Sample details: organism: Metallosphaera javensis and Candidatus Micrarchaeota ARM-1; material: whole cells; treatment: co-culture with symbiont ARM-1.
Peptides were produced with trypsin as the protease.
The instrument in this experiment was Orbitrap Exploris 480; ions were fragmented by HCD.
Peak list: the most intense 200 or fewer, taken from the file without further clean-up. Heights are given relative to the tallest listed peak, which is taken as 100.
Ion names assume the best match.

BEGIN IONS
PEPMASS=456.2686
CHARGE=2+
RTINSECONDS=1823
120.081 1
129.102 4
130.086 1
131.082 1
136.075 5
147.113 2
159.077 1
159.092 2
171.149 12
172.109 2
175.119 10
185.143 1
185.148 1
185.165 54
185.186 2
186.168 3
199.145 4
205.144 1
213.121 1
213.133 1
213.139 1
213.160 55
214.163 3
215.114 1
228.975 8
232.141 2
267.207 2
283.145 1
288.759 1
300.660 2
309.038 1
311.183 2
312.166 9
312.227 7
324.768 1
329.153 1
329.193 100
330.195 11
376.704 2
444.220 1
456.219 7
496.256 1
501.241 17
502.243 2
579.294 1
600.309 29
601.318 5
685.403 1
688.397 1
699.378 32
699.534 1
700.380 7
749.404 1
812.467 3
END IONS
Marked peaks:
175.119	y1 +R
232.141	y2 +G
329.193	y3 +P
444.220	y4 +D
501.241	y5 +G
600.309	y6 +V
300.660	y6²⁺
699.378	y7 +V
812.467	y8 +L
213.160	b2 +VL
312.227	b3 +V
215.114	y2-NH3
311.183	y3-H2O
312.166	y3-NH3
185.165	a2
171.149	int VV-CO
199.145	int VV
186.168	a2 iso1
214.163	b2 iso1
330.195	y3 iso1
502.243	y5 iso1
601.318	y6 iso1
700.380	y7 iso1
Leading candidate: VLVVGDPGR (99%)
Elemental formula: C40H70N12O12; Precursor mass error: -1.1 ppm; Bonds covered: 8 of 8; Residues the ladder does not order: none